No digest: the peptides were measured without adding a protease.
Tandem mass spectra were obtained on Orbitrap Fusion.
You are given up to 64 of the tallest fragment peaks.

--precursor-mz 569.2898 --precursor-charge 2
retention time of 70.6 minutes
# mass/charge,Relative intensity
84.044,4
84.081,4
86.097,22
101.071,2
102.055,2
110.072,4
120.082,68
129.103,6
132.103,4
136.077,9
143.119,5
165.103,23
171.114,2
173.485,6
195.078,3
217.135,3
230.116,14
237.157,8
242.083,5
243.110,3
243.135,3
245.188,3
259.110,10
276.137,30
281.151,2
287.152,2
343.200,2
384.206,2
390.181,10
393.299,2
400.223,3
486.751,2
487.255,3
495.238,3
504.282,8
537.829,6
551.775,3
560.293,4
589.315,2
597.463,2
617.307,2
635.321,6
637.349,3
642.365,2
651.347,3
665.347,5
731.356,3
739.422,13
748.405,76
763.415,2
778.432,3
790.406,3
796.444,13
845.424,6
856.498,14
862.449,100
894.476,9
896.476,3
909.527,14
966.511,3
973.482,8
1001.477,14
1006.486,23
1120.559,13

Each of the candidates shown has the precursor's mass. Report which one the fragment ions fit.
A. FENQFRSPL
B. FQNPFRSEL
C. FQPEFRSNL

B (FQNPFRSEL).

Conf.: 0.99
Fragment matches:
84.044 imm E-H2O
86.097 imm L/I
101.071 imm Q
102.055 imm E
120.082 imm F
132.103 y(1)
243.110 int QN
243.135 y(2)-H2O
259.110 b(2)-NH3
276.137 b(2)
390.181 b(3)
486.751 y(8)-H2O++
487.255 y(4)-NH3
504.282 y(4)
560.293 p-H2O++
617.307 int PFRSE
651.347 y(5)
748.405 y(6)
790.406 b(6)
845.424 y(7)-NH3
862.449 y(7)
973.482 y(8)-NH3
1006.486 b(8)